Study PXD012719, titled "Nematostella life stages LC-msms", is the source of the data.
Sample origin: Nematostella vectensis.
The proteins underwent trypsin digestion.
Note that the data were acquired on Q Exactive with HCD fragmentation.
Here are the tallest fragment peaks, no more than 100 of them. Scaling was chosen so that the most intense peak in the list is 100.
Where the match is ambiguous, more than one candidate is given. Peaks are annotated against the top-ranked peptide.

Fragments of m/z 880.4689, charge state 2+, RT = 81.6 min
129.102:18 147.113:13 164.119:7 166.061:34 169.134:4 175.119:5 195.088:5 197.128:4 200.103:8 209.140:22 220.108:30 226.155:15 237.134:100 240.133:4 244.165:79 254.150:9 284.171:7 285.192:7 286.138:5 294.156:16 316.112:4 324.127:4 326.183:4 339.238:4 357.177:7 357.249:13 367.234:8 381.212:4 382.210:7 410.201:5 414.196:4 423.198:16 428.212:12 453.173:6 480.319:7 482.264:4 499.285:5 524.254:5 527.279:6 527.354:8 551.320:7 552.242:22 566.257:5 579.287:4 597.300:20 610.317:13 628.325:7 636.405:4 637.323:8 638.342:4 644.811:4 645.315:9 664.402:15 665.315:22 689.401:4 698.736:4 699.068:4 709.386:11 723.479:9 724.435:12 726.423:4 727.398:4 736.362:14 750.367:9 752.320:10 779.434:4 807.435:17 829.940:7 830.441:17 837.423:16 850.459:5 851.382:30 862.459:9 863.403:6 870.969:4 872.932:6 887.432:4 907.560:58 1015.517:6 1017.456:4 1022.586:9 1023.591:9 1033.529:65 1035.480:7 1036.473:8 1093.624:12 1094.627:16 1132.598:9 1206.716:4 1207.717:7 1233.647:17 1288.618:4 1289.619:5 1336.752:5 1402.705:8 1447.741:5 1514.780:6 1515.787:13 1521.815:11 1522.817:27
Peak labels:
y1 +K: 147.11
y2 +H: 284.17
y5 +PTD: 597.30
y7 +PL: 807.44
y9 +PE: 1033.53
y10 +V: 1132.60
y11 +T: 1233.65
y13 +DV: 1447.74
b3 +AAG: 200.10
b5 +LD: 428.21
b6 +V: 527.28
b7 +T: 628.33
b8 +V: 727.40
y1-H2O: 129.10
y5-H2O: 579.29
y9-H2O: 1015.52
b5-H2O: 410.20
b7-H2O: 610.32
b8-H2O: 709.39
a6: 499.29
Rank 1: AAGLDVTVPEPLPTDHK
Confidence: 99%
Lower-ranked matches: nothing close
Chemical formula: C78H126N20O26
Calculated mass: 1758.9152 Da
Precursor error: +4.6 ppm
Explained intensity: 21%
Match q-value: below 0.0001
Protein: Glyoxylate reductase/hydroxypyruvate reductase (NEMVEDRAFT_v1g159915, A7RL06)
Position in protein: 281-297
Taxon: Nematostella vectensis
Precursor neutral mass: 1758.923 Da
Stretches of unproven order: A1-G3, P9-E10, P11-L12, P13-D15